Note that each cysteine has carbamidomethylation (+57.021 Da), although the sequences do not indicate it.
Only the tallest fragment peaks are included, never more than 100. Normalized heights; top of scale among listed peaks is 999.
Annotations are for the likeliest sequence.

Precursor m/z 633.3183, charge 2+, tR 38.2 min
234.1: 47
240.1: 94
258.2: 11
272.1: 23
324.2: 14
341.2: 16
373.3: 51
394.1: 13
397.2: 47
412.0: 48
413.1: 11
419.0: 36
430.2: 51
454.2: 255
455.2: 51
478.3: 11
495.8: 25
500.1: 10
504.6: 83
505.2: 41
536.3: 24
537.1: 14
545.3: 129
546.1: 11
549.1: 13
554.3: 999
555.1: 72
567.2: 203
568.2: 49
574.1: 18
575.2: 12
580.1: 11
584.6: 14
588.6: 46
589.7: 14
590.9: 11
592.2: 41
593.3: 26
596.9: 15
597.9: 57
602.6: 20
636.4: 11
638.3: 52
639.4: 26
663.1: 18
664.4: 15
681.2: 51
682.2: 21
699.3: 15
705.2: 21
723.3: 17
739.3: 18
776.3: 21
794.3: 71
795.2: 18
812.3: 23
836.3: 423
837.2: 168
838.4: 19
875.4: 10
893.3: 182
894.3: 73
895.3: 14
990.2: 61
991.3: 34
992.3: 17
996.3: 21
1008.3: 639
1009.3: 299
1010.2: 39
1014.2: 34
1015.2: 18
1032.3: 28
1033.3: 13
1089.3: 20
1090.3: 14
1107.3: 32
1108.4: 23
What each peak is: 234.1 [y2], 397.2 [y3], 454.2 [y4], 567.2 [y5], 638.3 [y6], 836.3 [y8], 893.3 [y9], 1008.3 [y10], 504.6 [y10^2], 554.3 [y11^2], 597.9 [y12^2], 373.3 [b4], 430.2 [b5], 812.3 [b9], 1032.3 [b11], 545.3 [y11-H2O^2], 240.1 [b3-H2O], 412.0 [b5-H2O], 681.2 [b8-H2O], 794.3 [b9-H2O], 455.2 [y4 iso1], 568.2 [y5 iso1], 639.4 [y6 iso1], 795.2 [b9-H2O iso1], 837.2 [y8 iso1], 894.3 [y9 iso1], 1009.3 [y10 iso1], 1033.3 [b11 iso1]
Proposed sequence: ASVN(+0.98)GPTALGYSK
Estimated probability: 99%
Elemental formula: C55H88N14O20; Precursor mass error: -6.2 ppm; Intensity explained: 80%; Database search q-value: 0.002; Taxon: Pseudomonas putida; Observed mass: 1264.622 Da

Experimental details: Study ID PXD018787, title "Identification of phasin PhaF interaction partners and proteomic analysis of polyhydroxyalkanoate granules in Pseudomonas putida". Organism: Pseudomonas putida KT2440. Recorded for this sample: strain: KT2440; material: PHA granules; medium: M63 nitrogen-limited minimal medium with 15 mM sodium octanoate; time: 24 hours; extract: glycerol gradient granule isolation. Digestion: trypsin. Acquired on LTQ Orbitrap Velos with CID. Fragments were measured at unit resolution, so match them within 0.5 m/z.